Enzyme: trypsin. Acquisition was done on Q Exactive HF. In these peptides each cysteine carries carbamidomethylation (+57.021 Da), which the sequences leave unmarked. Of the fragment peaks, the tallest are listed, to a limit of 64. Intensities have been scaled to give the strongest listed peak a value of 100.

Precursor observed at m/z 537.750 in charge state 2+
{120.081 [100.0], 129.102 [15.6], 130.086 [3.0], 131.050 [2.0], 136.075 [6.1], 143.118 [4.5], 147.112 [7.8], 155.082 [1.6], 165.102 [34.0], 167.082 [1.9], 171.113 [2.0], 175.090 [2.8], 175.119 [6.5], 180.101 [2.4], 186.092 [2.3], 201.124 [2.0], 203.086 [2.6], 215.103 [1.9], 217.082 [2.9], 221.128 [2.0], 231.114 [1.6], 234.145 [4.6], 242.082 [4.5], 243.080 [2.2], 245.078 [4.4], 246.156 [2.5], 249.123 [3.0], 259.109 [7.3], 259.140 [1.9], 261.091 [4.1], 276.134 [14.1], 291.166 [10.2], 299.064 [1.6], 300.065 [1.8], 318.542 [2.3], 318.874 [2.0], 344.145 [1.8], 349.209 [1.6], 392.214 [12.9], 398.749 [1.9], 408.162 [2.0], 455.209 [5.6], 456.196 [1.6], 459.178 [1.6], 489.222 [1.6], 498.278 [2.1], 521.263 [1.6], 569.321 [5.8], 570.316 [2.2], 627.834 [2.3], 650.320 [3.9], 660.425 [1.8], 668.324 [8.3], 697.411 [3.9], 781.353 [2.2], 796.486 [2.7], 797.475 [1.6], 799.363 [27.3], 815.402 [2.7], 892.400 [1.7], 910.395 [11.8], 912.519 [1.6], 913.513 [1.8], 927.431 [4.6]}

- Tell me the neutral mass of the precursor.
  The m/z less the proton mass (1.00728), all multiplied by 2, is 1073.485 Da.

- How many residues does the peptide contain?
  9 residues.

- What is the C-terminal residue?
  Lysine, K.

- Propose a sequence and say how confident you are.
  FQMEFTGSK (0.99)

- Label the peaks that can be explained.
  120.081: F immonium
129.102: y1-H2O
130.086: y1-NH3
147.112: y1
221.128: FT-CO internal
231.114: FT-H2O internal
234.145: y2
243.080: ME-H2O internal
249.123: FT internal
259.109: b2-NH3
261.091: ME internal
276.134: b2
291.166: y3
392.214: y4
455.209: y8-H2O^2
650.320: y6-H2O
668.324: y6
781.353: y7-H2O
799.363: y7
910.395: y8-NH3
927.431: y8

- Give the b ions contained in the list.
  b2.

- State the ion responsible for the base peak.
  m/z 120.081, ion F immonium, the immonium ion of phenylalanine.